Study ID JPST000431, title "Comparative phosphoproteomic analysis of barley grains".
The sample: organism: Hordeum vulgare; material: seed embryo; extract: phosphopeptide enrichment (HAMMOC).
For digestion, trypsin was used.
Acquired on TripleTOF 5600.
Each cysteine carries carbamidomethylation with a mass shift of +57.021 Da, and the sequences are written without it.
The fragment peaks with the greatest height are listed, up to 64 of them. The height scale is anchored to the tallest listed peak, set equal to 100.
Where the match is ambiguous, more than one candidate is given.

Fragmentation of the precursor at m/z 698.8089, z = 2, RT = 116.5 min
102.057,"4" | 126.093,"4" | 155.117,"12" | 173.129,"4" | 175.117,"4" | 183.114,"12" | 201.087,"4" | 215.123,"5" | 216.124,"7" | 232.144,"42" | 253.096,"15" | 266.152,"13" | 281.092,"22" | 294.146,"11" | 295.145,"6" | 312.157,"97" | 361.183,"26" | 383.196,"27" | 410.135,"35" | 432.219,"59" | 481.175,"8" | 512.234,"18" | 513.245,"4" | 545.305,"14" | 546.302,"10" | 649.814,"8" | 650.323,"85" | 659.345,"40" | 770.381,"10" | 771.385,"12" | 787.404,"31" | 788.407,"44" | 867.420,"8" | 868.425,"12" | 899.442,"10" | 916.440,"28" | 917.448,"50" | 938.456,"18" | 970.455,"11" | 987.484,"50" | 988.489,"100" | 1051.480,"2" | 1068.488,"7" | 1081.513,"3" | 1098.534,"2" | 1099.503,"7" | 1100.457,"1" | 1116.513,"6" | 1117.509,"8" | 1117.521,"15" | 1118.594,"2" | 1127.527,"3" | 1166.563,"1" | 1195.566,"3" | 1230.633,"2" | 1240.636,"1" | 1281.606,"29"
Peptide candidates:
#1 S(+79.97)LEAQENLAEGR, weak, 60%
#2 S(+79.97)LEAEQNLAEGR, weak, 40%
Ion assignments (top candidate): 175.117 (y(1)), 232.144 (y(2)), 361.183 (y(3)), 432.219 (y(4)), 545.305 (y(5)), 659.345 (y(6)), 916.440 (y(8)), 987.484 (y(9)), 1116.513 (y(10)), 281.092 (b(2)), 410.135 (b(3)), 481.175 (b(4)), 770.381 (y(7)-H2O), 970.455 (y(9)-NH3), 1098.534 (y(10)-H2O), 1099.503 (y(10)-NH3), 183.114 (b(2)-H3PO4), 312.157 (b(3)-H3PO4), 383.196 (b(4)-H3PO4), 867.420 (b(8)-H3PO4), 938.456 (b(9)-H3PO4), 253.096 (a(2)), 649.814 (precursor-H3PO4++), 201.087 (internal EA), 1117.509 (y(10) isotope)